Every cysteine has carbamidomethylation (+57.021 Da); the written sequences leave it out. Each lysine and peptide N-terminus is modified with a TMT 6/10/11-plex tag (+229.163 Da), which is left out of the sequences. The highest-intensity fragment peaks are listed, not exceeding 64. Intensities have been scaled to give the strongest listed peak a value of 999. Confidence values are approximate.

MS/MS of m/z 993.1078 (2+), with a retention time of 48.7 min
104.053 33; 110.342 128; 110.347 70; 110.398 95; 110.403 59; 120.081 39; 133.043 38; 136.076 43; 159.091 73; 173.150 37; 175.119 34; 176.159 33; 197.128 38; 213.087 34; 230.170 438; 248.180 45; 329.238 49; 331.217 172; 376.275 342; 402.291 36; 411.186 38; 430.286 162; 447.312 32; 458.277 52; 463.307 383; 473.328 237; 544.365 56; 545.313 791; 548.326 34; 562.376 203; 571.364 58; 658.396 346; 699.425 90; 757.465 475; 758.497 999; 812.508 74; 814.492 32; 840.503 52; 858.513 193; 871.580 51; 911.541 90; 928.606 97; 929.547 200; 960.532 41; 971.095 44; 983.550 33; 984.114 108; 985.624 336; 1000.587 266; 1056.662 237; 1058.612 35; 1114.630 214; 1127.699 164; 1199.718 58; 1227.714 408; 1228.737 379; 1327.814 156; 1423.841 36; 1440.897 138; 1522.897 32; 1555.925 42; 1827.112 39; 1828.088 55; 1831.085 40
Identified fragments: 376.275: y1 | 463.307: y2 | 562.376: y3 | 758.497: y5 | 871.580: y6 | 928.606: y7 | 985.624: y8 | 1056.662: y9 | 1127.699: y10 | 1228.737: y11 | 1327.814: y12 | 1440.897: y13 | 1555.925: y14 | 331.217: b1 | 430.286: b2 | 545.313: b3 | 658.396: b4 | 757.465: b5 | 858.513: b6 | 929.547: b7 | 1000.587: b8 | 1114.630: b10 | 1227.714: b11 | 1423.841: b13 | 1522.897: b14 | 544.365: y3-H2O | 840.503: b6-H2O | 911.541: b7-H2O | 402.291: a2 | 1199.718: a11 | 197.128: int. PV | 230.170: whole tag
Top candidate: TVDIVTAAGGIPVVSK (confidence 0.99)
Elemental formula: C84[13C]8H159N19[15N]2O26
Calculated mass: 1984.1974 Da
Mass error: +1.8 ppm
Intensity explained: 80%
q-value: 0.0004
Neutral mass: 1984.201 Da
Cleavage: one end was not made by the enzyme
Stretches of unproven order: P12-V13

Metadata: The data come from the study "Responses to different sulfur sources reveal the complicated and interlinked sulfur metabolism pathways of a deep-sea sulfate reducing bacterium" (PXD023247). The sample analysed here came from Oceanidesulfovibrio marinus. Recorded for this sample: run type: fraction series; strain: CS1; material: cells. Proteins were cut into peptides with trypsin. Instrument: Q Exactive Plus, HCD.